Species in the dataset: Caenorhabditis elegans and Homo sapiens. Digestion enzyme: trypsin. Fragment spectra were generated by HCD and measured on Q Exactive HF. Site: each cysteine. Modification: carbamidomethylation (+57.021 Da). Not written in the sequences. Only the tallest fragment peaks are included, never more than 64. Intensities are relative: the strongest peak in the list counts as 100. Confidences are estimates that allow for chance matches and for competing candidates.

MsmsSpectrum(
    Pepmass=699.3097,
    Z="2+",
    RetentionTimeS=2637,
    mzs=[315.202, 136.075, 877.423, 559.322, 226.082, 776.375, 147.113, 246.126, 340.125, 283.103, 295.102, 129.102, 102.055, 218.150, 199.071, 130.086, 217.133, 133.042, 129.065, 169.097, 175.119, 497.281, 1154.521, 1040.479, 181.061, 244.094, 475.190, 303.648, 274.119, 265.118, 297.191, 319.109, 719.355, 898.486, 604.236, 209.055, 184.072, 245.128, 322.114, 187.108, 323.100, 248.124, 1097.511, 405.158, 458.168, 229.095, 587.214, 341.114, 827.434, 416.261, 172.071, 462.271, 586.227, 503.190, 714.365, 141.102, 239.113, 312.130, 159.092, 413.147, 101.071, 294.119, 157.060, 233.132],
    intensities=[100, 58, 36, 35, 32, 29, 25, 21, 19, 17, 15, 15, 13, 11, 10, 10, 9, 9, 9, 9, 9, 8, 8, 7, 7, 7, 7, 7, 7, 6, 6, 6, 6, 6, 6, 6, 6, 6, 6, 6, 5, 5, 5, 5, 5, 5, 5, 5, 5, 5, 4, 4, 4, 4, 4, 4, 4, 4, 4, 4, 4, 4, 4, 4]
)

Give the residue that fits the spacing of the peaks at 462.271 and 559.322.
It works out to 97.051, which fits proline (P) (residue mass 97.053).

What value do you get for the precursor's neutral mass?
1396.605 Da; that is (m/z − 1.00728) times 2.

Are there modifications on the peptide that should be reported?
Nope.

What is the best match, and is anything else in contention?
ENGGYTGCPFPAK
Estimated confidence: 99%

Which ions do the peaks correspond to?
y1 at 147.113, y2 at 218.150, y3 at 315.202, y4 at 462.271, y5 at 559.322, y6 at 719.355, y7 at 776.375, y8 at 877.423, y9 at 1040.479, y10 at 1097.511, y11 at 1154.521, b2 at 244.094, y1-H2O at 129.102, y1-NH3 at 130.086, y3-H2O at 297.191, b2-H2O at 226.082, b3-H2O at 283.103, b4-H2O at 340.125, b5-H2O at 503.190, b6-H2O at 604.236, a1 at 102.055, PA-CO internal at 141.102, PA internal at 169.097, NG internal at 172.071, PF-CO internal at 217.133, NGG internal at 229.095, PF internal at 245.128, YT internal at 265.118, TGC internal at 319.109, CPF internal at 405.158, immonium C(cam) at 133.042, immonium Y at 136.075

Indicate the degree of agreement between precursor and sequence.
Calculated m/z: 699.3114; error: -2.4 ppm.

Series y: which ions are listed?
y1, y2, y3, y4, y5, y6, y7, y8, y9, y10 and y11.

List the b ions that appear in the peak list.
b2.